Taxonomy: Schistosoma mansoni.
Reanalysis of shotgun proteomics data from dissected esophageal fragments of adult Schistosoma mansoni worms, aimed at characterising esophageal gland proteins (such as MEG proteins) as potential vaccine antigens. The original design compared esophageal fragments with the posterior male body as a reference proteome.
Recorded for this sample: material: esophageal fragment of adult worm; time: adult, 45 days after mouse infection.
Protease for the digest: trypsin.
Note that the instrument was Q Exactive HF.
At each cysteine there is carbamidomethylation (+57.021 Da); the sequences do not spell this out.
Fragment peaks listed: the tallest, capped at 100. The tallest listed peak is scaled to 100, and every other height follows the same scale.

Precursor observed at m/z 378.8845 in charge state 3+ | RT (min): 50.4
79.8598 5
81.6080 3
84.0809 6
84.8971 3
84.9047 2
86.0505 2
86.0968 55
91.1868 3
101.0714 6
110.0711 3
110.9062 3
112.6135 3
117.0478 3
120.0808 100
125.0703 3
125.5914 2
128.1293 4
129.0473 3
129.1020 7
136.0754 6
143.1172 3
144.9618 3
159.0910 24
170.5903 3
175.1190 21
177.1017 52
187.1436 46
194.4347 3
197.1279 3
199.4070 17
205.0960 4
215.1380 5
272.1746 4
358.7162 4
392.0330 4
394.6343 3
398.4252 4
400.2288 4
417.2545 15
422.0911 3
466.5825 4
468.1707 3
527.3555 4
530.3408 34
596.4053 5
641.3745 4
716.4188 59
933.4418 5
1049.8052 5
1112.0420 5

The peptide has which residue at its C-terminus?
R = arginine.

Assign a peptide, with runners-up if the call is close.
{"GFTLWINKR": "firm"}

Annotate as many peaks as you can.
y1 +R at 175.1190 | y3 +NK at 417.2545 | y4 +I at 530.3408 | y5 +W at 716.4188 | y5²⁺ at 358.7162 | b2 +GF at 205.0960 | y3-NH3 at 400.2288 | a2 at 177.1017 | internal TL-CO at 187.1436 | internal TL-H2O at 197.1279 | internal TL at 215.1380 | imm K-NH3 at 84.0809 | imm L/I at 86.0968 | imm F at 120.0808 | imm W at 159.0910

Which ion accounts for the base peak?
mz=120.0808; ion=imm F; description=the immonium ion of phenylalanine

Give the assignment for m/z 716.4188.
m/z 716.4188 corresponds to y5, i.e. the last 5 residues (WINKR), charge 1+.